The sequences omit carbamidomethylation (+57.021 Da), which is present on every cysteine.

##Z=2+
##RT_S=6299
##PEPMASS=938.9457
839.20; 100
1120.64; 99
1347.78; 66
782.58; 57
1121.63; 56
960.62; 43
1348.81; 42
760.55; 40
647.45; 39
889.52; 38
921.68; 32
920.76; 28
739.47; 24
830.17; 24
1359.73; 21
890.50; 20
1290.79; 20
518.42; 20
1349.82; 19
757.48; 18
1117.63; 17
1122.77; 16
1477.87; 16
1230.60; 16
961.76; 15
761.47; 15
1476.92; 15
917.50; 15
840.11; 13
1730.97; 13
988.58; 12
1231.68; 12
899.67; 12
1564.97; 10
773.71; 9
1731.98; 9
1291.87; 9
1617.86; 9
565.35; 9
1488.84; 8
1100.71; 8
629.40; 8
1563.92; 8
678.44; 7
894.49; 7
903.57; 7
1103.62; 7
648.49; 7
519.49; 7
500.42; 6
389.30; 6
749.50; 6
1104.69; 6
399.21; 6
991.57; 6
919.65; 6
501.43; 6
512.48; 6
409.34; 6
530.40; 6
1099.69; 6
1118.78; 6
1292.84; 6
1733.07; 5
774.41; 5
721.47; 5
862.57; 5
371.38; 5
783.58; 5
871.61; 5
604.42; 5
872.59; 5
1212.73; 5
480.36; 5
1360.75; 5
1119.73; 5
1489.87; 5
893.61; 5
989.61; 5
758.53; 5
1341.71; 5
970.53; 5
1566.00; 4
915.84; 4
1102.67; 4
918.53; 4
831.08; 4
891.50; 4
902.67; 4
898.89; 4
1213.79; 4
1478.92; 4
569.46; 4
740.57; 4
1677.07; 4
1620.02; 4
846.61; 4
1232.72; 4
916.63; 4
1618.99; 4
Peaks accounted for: 839.20 [y14++]; 1120.64 [y9]; 1347.78 [y11]; 782.58 [y13++]; 1121.63 [y9 13C]; 960.62 [y8]; 1348.81 [y11 13C]; 760.55 [y6]; 647.45 [y5]; 889.52 [y7]; 739.47 [b7-H2O]; 830.17 [y14-H2O++]; 1359.73 [b12]; 890.50 [y7 13C]; 1290.79 [y10]; 518.42 [y4]; 757.48 [b7]; 1117.63 [b10]; 1477.87 [y12 13C]; 1230.60 [b11]; 961.76 [y8 13C]; 761.47 [y6 13C]; 1476.92 [y12]; 917.50 [b8]; 1730.97 [b15]; 988.58 [b9]; 1231.68 [b11 13C]; 773.71 [y13-H2O++]; 1731.98 [b15 13C]; 1291.87 [y10 13C]; 1617.86 [b14]; 1488.84 [b13]; 629.40 [y5-H2O]; 1563.92 [y13]; 903.57 [y15++]; 1103.62 [y9-NH3]; 648.49 [y5 13C]; 519.49 [y4 13C]; 500.42 [y4-H2O]; 389.30 [y3]; 512.48 [b5-H2O]; 530.40 [b5]; 1099.69 [b10-H2O]; 1118.78 [b10 13C]; 371.38 [y3-H2O]; 871.61 [y7-H2O]; 1212.73 [b11-H2O]; 1360.75 [b12 13C]; 1489.87 [b13 13C]; 989.61 [b9 13C]; 758.53 [b7 13C]; 1341.71 [b12-H2O]; 970.53 [b9-H2O]; 1102.67 [y9-H2O]; 918.53 [b8 13C]; 569.46 [b6-H2O]; 1677.07 [y14]; 1618.99 [b14 13C]
Proposed peptide: AELSEGK[Acetyl]CAELEEELK
Estimated probability: 0.90
Elemental formula: C78H129N19O32S
Mass error: -0.2 ppm
Cleavages seen: 15 of 15
Observed mass: 1875.877 Da

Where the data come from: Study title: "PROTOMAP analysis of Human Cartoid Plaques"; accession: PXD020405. Source species: Homo sapiens. The study compares the proteome of ruptured (ulcerated) regions of human carotid atherosclerotic plaques with stable plaque tissue from the same specimens, using the PROTOMAP approach. Sample conditions: material: carotid atherosclerotic plaque tissue; clinical group: carotid atherosclerosis; method: SDS-PAGE in-gel tryptic digest, label-free LC-MS/MS; fraction: gel band 15. Enzymatic digestion was performed using trypsin. These are CID spectra. MS2 resolution: low (0.5 m/z tolerance).